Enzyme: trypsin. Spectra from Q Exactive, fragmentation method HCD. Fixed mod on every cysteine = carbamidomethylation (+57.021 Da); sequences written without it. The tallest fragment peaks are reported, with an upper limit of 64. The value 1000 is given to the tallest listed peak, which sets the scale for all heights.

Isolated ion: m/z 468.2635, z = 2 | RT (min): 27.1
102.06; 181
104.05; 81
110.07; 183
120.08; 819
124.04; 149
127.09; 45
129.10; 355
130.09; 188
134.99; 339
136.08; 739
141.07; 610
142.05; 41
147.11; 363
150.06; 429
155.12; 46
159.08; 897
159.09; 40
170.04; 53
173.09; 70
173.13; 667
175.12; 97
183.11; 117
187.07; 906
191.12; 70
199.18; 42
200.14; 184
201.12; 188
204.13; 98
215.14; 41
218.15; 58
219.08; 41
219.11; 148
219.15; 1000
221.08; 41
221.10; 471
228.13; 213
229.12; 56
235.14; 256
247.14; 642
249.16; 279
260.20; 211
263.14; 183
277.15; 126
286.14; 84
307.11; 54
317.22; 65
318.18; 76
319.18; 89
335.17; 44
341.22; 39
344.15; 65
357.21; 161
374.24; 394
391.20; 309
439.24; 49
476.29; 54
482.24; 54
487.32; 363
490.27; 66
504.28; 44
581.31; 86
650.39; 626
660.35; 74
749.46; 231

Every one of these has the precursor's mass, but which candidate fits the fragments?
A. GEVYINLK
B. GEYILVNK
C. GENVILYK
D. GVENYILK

Answer: A, GEVYINLK.

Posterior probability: 99%
Ions assigned: 187.07: b2+, 159.08: a2+, 136.08: Y immonium, 650.39: y5+, 374.24: y3+, 487.32: y4+, 147.11: y1+, 129.10: y1-H2O+, 391.20: internal YIN, 749.46: y6+, 260.20: y2+, 130.09: y1-NH3+, 102.06: E immonium, 357.21: y3-NH3+, 286.14: b3+, 490.27: internal VYIN, 504.28: internal YINL, 341.22: internal INL